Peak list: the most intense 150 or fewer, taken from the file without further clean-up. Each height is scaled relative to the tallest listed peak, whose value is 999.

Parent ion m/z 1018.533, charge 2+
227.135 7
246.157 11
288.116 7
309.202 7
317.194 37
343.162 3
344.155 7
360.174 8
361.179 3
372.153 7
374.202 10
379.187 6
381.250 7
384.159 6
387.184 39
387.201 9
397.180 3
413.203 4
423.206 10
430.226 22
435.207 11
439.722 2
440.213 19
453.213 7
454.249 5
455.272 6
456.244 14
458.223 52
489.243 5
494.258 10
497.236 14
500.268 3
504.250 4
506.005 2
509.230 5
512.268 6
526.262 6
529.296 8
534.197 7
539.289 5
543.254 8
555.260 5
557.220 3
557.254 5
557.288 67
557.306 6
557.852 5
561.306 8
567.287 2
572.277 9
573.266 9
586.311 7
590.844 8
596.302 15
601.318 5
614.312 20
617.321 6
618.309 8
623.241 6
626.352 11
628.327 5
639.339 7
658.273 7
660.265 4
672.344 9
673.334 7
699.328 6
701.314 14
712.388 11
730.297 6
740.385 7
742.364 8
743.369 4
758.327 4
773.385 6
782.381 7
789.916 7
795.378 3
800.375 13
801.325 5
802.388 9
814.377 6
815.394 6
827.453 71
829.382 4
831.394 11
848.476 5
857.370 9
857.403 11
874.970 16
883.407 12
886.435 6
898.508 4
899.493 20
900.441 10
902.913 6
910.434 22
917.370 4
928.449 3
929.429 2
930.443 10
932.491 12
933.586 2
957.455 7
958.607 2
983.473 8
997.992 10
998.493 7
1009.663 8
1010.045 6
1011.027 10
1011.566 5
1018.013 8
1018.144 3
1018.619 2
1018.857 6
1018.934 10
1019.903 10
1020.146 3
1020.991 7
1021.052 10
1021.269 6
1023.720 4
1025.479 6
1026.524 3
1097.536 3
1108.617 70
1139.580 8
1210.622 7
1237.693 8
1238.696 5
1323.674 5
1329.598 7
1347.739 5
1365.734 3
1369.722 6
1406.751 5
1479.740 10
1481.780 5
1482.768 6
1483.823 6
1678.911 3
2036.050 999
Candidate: TADVAVGGEGAPLAPIYHAAR, probability 0.99
Molecular formula: C90H142N26O28
Intensity explained: 68%
Cleavages seen: 16 of 20
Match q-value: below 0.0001
From protein: Anhydro-N-acetylmuramic acid kinase (anmK, Q9A757)
Organism: Caulobacter vibrioides
Fragment annotation:
precursor 2036.05
y7 827.45
y10 1108.62
b6 557.29
b5 458.22
b4 387.18
y3 317.19
a5 430.23
b11-H2O 910.43
b7 614.31
b5-H2O 440.21
y18^2 874.97
b7-H2O 596.30
b9 800.38
y19^2 932.49
b10 857.40
y2 246.16
a11 900.44
y15 1479.74
a6 529.30
b3 288.12
y15^2 740.39
y16^2 789.92
y5 617.32
b12 1025.48
b6-H2O 539.29
y13-H2O 1347.74
y4 454.25
y9 1011.57
b11 928.45
internal VGGE 343.16
y13 1365.73

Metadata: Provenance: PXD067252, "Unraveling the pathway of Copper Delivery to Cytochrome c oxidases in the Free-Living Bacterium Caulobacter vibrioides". Source species: Caulobacter vibrioides NA1000. Sample details: strain: NA1000; material: whole cells. Protease for the digest: trypsin. Measurements were performed with timsTOF Pro as the instrument.